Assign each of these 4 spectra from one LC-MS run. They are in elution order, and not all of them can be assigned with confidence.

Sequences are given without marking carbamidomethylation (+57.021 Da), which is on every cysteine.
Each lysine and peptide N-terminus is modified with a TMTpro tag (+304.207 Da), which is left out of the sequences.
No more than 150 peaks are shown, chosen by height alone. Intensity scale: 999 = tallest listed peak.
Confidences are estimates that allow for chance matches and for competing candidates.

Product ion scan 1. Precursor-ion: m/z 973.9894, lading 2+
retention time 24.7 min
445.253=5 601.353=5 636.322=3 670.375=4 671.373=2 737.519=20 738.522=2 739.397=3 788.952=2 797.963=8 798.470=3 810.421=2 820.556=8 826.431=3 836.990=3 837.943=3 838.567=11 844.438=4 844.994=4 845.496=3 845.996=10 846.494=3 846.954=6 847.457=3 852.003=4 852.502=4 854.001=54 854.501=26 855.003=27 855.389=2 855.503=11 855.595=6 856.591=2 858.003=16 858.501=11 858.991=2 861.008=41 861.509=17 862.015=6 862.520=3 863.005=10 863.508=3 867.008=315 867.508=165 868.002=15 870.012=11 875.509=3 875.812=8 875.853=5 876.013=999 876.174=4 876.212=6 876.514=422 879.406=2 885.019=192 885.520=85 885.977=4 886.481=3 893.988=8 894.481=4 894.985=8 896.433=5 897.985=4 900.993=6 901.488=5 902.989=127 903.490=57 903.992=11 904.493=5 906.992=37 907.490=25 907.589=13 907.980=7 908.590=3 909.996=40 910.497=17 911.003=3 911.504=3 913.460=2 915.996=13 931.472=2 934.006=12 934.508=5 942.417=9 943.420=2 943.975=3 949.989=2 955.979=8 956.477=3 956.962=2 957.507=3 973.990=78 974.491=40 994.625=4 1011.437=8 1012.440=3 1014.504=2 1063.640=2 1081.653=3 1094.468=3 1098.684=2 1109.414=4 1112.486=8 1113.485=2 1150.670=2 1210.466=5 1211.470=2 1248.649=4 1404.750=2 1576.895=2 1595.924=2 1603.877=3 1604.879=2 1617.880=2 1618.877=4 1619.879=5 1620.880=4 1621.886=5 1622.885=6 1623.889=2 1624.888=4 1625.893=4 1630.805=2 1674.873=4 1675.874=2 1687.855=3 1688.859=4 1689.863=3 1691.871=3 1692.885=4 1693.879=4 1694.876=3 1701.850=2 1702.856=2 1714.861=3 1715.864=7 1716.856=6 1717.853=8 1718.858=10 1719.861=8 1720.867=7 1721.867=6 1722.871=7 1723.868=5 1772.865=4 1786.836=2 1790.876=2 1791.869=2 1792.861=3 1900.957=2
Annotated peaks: 445.253 y_4, 601.353 y_5 +R, 942.417 y_8 +S[+79.9663]SS, 1109.414 y_9 +S[+79.9663], 1210.466 y_10 +T, 737.519 b_1 +K, 838.567 b_2 +T, 1630.805 b_8, 1701.850 b_9 +A, 1772.865 b_10 +A, 670.375 y_6-H2O, 844.438 y_8-H3PO4, 1011.437 y_9-H3PO4, 1112.486 y_10-H3PO4, 820.556 b_2-H2O, 907.589 b_3-H3PO4, 1248.649 b_6-H3PO4, 1404.750 b_7-H3PO4, 1603.877 b_9-H3PO4, 1674.873 b_10-H3PO4, 837.943 b_10-H3PO4^2+, 973.990 prec^2+, 671.373 y_6-H2O isotope, 738.522 b_1 isotope, 908.590 b_3-H3PO4 isotope, 943.420 y_8 isotope, 974.491 prec^2+ isotope, 1012.440 y_9-H3PO4 isotope, 1113.485 y_10-H3PO4 isotope, 1211.470 y_10 isotope, 1604.879 b_9-H3PO4 isotope, 1675.874 b_10-H3PO4 isotope, 1702.856 b_9 isotope
Match: KTS[+79.9663]S[+79.9663]SSRQAAR
Probability correct: 0.20
Alternative assignments: KTS[+79.9663]SS[+79.9663]SRQAAR, probability 0.20; KTS[+79.9663]SSS[+79.9663]RQAAR, probability 0.15; KTSS[+79.9663]S[+79.9663]SRQAAR, probability 0.10
Localization is not certain.

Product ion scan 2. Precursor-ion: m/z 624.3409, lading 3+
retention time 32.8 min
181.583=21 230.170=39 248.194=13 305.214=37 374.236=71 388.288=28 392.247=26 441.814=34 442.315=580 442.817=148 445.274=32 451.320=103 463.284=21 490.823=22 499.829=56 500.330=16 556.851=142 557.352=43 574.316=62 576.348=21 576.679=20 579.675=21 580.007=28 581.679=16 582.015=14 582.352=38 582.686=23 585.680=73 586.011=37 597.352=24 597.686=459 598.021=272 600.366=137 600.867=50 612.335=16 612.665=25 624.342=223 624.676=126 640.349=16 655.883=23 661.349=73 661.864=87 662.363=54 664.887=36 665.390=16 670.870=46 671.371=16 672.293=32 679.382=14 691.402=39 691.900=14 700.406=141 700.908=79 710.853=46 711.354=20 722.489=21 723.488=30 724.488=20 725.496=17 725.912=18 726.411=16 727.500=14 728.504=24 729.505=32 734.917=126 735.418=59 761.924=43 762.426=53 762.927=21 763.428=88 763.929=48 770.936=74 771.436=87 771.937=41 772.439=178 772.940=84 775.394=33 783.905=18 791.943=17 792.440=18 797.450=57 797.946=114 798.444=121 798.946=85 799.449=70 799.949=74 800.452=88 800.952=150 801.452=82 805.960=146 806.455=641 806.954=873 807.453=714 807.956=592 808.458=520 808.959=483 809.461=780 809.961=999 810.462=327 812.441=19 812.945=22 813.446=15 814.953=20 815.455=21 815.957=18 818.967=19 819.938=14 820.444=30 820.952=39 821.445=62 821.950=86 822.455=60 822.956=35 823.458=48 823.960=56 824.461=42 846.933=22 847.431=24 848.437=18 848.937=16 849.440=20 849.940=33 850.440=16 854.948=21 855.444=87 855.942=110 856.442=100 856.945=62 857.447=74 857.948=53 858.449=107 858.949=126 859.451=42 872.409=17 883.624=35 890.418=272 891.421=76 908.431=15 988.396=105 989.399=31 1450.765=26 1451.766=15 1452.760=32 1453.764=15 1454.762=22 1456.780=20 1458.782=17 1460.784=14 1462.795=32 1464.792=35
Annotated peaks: 451.320 y_1 +K, 883.624 y_2 +K, 442.315 y_2^2+, 499.829 y_3^2+ +D, 556.851 y_4^2+ +N, 640.349 y_5^2+ +S[+79.9663], 392.247 b_1 +S, 463.284 b_2 +A, 988.396 b_6, 710.853 b_7^2+ +K, 490.823 y_3-H2O^2+, 655.883 y_6-H3PO4^2+, 691.402 y_7-H3PO4^2+, 445.274 b_2-H2O, 574.316 b_3-H2O, 661.349 b_4-H3PO4, 775.394 b_5-H3PO4, 890.418 b_6-H3PO4, 661.864 b_7-H3PO4^2+, 624.342 prec^3+, 305.214 intact tag, 442.817 y_2^2+ isotope, 500.330 y_3^2+ isotope, 557.352 y_4^2+ isotope, 624.676 prec^3+ isotope, 662.363 b_7-H3PO4^2+ isotope, 691.900 y_7-H3PO4^2+ isotope, 711.354 b_7^2+ isotope, 891.421 b_6-H3PO4 isotope, 989.399 b_6 isotope
Match: SAES[+79.9663]NDKK
Probability correct: 0.50
Alternative assignments: S[+79.9663]AESNDKK, probability 0.50
Localization is not certain.
Protein: Uncharacterized protein (PF3D7_1445700, Q8IL16)

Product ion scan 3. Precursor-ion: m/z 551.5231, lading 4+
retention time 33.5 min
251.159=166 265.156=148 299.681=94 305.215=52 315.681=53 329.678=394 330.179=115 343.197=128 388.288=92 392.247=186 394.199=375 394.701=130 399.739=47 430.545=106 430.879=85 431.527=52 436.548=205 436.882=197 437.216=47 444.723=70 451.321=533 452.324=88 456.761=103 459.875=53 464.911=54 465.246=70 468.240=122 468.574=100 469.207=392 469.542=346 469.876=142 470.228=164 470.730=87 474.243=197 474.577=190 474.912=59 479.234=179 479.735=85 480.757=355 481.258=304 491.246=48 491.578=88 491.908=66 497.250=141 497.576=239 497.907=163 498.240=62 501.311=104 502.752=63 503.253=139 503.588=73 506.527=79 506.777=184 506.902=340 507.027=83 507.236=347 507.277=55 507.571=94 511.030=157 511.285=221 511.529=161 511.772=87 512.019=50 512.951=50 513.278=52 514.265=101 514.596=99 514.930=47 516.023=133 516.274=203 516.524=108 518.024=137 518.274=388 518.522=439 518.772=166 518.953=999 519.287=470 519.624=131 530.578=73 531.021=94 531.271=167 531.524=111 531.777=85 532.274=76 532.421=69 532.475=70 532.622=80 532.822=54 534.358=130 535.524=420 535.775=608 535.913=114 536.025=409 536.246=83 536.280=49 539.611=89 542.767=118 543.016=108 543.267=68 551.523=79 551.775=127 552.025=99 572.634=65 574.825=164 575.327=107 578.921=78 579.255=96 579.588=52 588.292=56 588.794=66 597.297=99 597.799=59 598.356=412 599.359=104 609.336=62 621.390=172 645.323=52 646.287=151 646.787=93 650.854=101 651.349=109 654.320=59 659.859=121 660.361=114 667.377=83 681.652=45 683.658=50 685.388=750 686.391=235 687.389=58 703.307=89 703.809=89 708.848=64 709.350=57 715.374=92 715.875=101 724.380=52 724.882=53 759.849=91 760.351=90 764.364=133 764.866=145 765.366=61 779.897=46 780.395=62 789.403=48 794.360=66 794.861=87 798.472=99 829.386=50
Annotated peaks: 451.321 y_1 +K, 598.356 y_2 +M[+15.9949], 299.681 y_2^2+, 685.388 y_3 +S, 343.197 y_3^2+, 798.472 y_4 +L, 399.739 y_4^2+, 456.761 y_5^2+ +N, 574.825 y_7^2+ +VH, 708.848 y_9^2+ +TS[+79.9663], 392.247 b_1 +S, 265.156 b_2^2+ +H, 329.678 b_3^2+ +E, 394.199 b_4^2+ +E, 444.723 b_5^2+ +T, 646.287 b_8^2+ +S[+79.9663]VH, 703.307 b_9^2+ +N, 469.207 b_9^3+, 759.849 b_10^2+ +L, 506.902 b_10^3+, 535.913 b_11^3+ +S, 534.358 y_2-CH4SO, 621.390 y_3-CH4SO, 667.377 y_3-H2O, 609.336 y_8-H3PO4^2+, 659.859 y_9-H3PO4^2+, 724.380 y_10-H3PO4^2+, 764.364 y_10-H2O^2+, 479.234 b_6-H3PO4^2+, 597.297 b_8-H3PO4^2+, 654.320 b_9-H3PO4^2+, 794.360 b_11-H2O^2+, 501.311 a_2, 535.524 prec-CH4SO^4+, 551.523 prec^4+, 305.215 intact tag, 330.179 b_3^2+ isotope, 394.701 b_4^2+ isotope, 452.324 y_1 isotope, 469.542 b_9^3+ isotope, 469.876 b_9^3+ 2nd isotope, 479.735 b_6-H3PO4^2+ isotope, 507.236 b_10^3+ isotope, 507.571 b_10^3+ 2nd isotope, 535.775 prec-CH4SO^4+ isotope, 536.025 prec-CH4SO^4+ 2nd isotope, 536.246 b_11^3+ isotope, 536.280 prec-CH4SO^4+ 3rd isotope, 551.775 prec^4+ isotope, 552.025 prec^4+ 2nd isotope, 575.327 y_7^2+ isotope, 597.799 b_8-H3PO4^2+ isotope, 599.359 y_2 isotope, 646.787 b_8^2+ isotope, 660.361 y_9-H3PO4^2+ isotope, 686.391 y_3 isotope, 687.389 y_3 2nd isotope, 703.809 b_9^2+ isotope, 709.350 y_9^2+ isotope, 724.882 y_10-H3PO4^2+ isotope, 760.351 b_10^2+ isotope, 764.866 y_10-H2O^2+ isotope, 765.366 y_10-H2O^2+ 2nd isotope, 794.861 b_11-H2O^2+ isotope
Match: SHEETS[+79.9663]VHNLSM[+15.9949]K
Probability correct: 0.95
Calculated mass: 2202.0637 Da | Intensity explained: 49% | Protein: Uncharacterized protein (PF3D7_1014900, Q8IJP6)

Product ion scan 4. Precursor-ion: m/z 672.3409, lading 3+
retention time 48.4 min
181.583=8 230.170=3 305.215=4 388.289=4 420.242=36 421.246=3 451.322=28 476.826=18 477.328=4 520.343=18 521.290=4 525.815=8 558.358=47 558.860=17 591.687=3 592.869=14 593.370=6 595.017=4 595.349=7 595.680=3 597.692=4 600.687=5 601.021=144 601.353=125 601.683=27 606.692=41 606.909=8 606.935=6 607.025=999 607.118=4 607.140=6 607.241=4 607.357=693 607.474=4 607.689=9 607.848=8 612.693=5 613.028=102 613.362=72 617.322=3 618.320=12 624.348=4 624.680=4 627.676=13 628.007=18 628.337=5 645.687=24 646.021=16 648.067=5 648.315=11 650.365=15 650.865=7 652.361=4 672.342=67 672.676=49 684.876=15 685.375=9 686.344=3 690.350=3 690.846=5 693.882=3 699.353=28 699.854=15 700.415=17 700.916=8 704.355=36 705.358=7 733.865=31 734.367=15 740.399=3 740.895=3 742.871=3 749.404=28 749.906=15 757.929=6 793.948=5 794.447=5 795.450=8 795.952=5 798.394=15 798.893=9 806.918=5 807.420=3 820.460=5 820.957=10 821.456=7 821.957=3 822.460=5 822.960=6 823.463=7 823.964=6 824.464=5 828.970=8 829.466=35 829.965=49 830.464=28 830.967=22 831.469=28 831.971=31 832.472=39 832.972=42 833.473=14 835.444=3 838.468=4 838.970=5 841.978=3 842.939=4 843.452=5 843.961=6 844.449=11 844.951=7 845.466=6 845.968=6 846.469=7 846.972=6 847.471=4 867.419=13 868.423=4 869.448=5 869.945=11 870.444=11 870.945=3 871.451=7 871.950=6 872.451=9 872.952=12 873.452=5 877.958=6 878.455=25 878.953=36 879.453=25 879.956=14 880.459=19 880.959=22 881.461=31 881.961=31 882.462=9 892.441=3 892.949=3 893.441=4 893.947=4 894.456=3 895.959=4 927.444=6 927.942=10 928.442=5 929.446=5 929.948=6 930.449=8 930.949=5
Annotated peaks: 451.322 y_1 +K, 618.320 y_2 +S[+79.9663], 525.815 y_3^2+ +K, 690.846 y_5^2+ +S[+79.9663]Y, 798.394 y_7^2+ +TN, 420.242 b_1 +D, 521.290 b_2 +T, 699.353 b_6^2+, 520.343 y_2-H3PO4, 476.826 y_3-H3PO4^2+, 558.358 y_4-H3PO4^2+, 749.404 y_7-H3PO4^2+, 617.322 b_3-H2O, 704.355 b_4-H3PO4, 867.419 b_5-H3PO4, 650.365 b_6-H3PO4^2+, 690.350 b_6-H2O^2+, 733.865 b_7-H3PO4^2+, 672.342 prec^3+, 305.215 intact tag, 421.246 b_1 isotope, 477.328 y_3-H3PO4^2+ isotope, 558.860 y_4-H3PO4^2+ isotope, 650.865 b_6-H3PO4^2+ isotope, 672.676 prec^3+ isotope, 699.854 b_6^2+ isotope, 705.358 b_4-H3PO4 isotope, 734.367 b_7-H3PO4^2+ isotope, 749.906 y_7-H3PO4^2+ isotope, 798.893 y_7^2+ isotope, 868.423 b_5-H3PO4 isotope
Match: DTNS[+79.9663]YKS[+79.9663]K
Probability correct: 0.60
Alternative assignments: DT[+79.9663]NSYKS[+79.9663]K, probability 0.35
Localization is not certain.
Protein: Ubiquitin-like protein, putative (PF3D7_0922100, Q8I2T2)

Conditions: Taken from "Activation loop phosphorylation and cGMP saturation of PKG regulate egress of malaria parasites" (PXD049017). The material is from Plasmodium falciparum 3D7. The study examines how stimulation loop phosphorylation (T695) and cGMP binding regulate the Plasmodium falciparum cGMP-dependent protein kinase PKG during egress. Schizonts from a PKG-GFP control line and rapamycin-treated T695A and T695E mutant lines were synchronised with compound 2, released for 15 minutes, and profiled by TMTpro 18-plex phosphoproteomics. All conditions are mixed in each run. Sample details: strain: 3D7; material: schizonts; treatment: compound 2 for 2 h then washout for 15 min; extract: phosphopeptides (SMOAC TiO2 and Fe-NTA), high pH reversed-phase fraction; tmt mix: PKG-GFP control, pkg T695A and pkg T695E lines (rapamycin treated), 3 biological x 2 technical replicates; fraction: 4. Proteins were cut into peptides with trypsin. Instrument: Orbitrap Eclipse (fragmentation by CID).